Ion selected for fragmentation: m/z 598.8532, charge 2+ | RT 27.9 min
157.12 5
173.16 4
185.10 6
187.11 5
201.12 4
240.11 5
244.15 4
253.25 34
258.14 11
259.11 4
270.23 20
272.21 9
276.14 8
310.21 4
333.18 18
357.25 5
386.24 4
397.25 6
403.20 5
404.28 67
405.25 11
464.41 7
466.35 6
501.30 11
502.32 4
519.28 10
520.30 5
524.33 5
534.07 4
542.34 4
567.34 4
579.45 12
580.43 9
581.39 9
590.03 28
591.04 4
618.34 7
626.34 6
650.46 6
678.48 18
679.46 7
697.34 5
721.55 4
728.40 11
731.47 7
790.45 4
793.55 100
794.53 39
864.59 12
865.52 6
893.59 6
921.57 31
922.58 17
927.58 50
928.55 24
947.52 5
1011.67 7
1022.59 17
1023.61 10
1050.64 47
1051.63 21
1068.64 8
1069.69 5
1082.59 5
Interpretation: IRPVLVDAGEK
Estimated confidence: very strong
Runners-up: nothing close
Mods: none
Formula: C53H93N15O16
Monoisotopic mass: 1195.6925 Da
Precursor error: -0.5 ppm
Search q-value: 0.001
Measured neutral mass: 1195.692 Da
Order not shown by the fragments: P3-V4
Peak assignments: 276.14 = y2 +EK, 333.18 = y3 +G, 404.28 = y4 +A, 519.28 = y5 +D, 618.34 = y6 +V, 731.47 = y7 +L, 927.58 = y9 +PV, 464.41 = y9(2+), 542.34 = y10(2+) +R, 270.23 = b2 +IR, 466.35 = b4 +PV, 579.45 = b5 +L, 678.48 = b6 +V, 793.55 = b7 +D, 864.59 = b8 +A, 921.57 = b9 +G, 1050.64 = b10 +E, 258.14 = y2-H2O, 386.24 = y4-H2O, 501.30 = y5-H2O, 253.25 = b2-NH3, 893.59 = a9, 1022.59 = a10, 590.03 = precursor-H2O(2+), 405.25 = y4+i, 520.30 = y5+i, 679.46 = b6+i, 794.53 = b7+i, 865.52 = b8+i, 922.58 = b9+i, 928.55 = y9+i, 1051.63 = b10+i

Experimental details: Digestion was done with trypsin. Fragmentation by HCD; spectra measured on Orbitrap Fusion Lumos. Fragment masses are of low resolution, good to about 0.5 m/z.